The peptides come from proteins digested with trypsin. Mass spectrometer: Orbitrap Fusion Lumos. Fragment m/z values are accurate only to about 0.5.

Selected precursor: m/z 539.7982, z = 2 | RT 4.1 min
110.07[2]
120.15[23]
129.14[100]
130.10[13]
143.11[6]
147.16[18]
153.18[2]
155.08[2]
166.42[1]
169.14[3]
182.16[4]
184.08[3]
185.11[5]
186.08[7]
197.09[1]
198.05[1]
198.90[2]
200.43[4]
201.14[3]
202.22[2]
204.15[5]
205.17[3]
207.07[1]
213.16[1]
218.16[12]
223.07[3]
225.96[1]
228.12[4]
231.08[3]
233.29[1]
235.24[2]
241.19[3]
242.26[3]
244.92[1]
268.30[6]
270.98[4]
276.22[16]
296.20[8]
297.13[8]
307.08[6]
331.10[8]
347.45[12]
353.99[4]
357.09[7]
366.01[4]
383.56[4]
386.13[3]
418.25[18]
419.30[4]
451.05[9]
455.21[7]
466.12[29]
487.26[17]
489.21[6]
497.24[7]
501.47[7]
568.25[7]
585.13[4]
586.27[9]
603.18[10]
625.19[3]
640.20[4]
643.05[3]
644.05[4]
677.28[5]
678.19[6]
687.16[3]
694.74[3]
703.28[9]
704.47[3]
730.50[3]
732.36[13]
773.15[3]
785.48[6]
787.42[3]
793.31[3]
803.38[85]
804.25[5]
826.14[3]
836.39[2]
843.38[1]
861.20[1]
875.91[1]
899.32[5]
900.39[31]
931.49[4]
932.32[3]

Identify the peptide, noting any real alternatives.
1. FKAENASLAK (99%)

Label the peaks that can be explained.
129.14 y1-H2O, 803.38 y8, 466.12 y9 2+, 147.16 y1, 418.25 y4, 276.22 b2, 732.36 y7, 347.45 b3, 218.16 y2, 603.18 y6, 586.27 y6-NH3, 489.21 y5, 785.48 y8-H2O, 804.25 y8 13C, 419.30 y4 13C, 931.49 y9, 201.14 y2-NH3

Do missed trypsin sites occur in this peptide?
1 missed: after K2.

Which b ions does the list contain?
b2 and b3.

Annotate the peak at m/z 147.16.
The ion y1 accounts for m/z 147.16: the last residue (K), charge 1+.

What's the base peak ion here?
m/z 129.14 = y1-H2O; the last residue (K), charge 1+ after loss of water.